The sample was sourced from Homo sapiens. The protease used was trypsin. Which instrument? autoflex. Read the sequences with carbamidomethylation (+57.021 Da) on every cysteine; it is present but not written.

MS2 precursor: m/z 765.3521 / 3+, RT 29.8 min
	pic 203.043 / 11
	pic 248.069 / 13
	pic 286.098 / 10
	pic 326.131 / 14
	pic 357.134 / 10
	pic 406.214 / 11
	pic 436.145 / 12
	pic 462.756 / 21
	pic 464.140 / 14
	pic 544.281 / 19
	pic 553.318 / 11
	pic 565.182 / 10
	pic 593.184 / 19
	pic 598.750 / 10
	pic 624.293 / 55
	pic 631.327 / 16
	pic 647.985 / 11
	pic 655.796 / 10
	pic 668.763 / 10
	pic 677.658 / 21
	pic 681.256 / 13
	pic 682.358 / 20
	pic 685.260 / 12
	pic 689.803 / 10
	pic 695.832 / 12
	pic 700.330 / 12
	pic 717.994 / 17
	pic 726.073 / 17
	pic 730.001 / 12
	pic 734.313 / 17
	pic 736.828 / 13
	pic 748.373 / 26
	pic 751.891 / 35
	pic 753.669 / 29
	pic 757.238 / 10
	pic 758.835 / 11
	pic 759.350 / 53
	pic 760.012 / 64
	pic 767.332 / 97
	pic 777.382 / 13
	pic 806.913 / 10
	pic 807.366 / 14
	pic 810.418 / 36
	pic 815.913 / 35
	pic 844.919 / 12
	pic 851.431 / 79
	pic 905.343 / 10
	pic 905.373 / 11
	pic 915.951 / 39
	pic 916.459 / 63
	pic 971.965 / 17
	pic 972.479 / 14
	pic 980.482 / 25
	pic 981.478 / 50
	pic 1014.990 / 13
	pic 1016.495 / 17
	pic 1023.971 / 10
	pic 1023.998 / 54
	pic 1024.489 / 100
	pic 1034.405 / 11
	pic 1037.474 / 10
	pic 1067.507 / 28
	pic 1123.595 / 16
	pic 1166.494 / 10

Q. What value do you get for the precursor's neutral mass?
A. The neutral mass is 2293.034 Da, from (m/z − 1.00728) × 3.

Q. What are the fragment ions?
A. 553.32 y4; 682.36 y5; 810.42 y6; 1123.60 y9; 751.89 y12++; 815.91 y13++; 851.43 y14++; 915.95 y15++; 980.48 y16++; 1024.00 y17++; 1067.51 y18++; 248.07 b2; 464.14 b4; 593.18 b5; 905.37 b8; 1034.41 b9; 806.91 y13-H2O++; 971.97 y16-NH3++; 1014.99 y17-H2O++; 734.31 b13-NH3++; 436.15 a4; 759.35 prec-H2O+++; 916.46 y15++ isotope

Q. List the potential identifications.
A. CSSEEAQLEHAELQEQLHR 99%

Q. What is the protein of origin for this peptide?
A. FYVE and coiled-coil domain-containing protein 1 (FYCO1, Q9BQS8), residues 882 to 900.

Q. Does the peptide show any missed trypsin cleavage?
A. No, none.